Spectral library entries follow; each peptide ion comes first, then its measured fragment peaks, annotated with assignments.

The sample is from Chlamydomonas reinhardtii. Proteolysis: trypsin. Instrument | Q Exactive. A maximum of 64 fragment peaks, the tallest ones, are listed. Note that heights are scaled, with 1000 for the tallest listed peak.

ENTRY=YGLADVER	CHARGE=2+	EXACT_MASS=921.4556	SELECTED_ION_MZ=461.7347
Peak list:
- 68.347|30
- 72.081|28 imm. V
- 73.047|44
- 86.097|525 imm. L/I
- 91.058|43
- 119.049|27
- 136.076|1000 imm. Y
- 143.118|31 GL-28 internal
- 147.044|29
- 148.075|35
- 149.045|32
- 157.133|33 LA-28 internal
- 167.056|47
- 171.113|17 GL internal
- 175.119|119 y1
- 185.128|34 LA internal
- 193.097|81 a2
- 204.066|16
- 215.102|12 DV internal
- 221.092|271 b2
- 223.063|13
- 225.043|17
- 242.150|17 GLA internal
- 269.123|11
- 287.135|10 y2-17
- 289.155|26
- 304.162|24 y2
- 334.174|50 b3
- 341.017|63
- 359.028|407
- 403.230|141 y3
- 429.088|133
- 445.123|17
- 453.223|23 prec-17(2+)
- 518.256|149 y4
- 589.294|241 y5
- 702.382|51 y6
- 759.400|102 y7
$$$$
Confidence: very high, 99%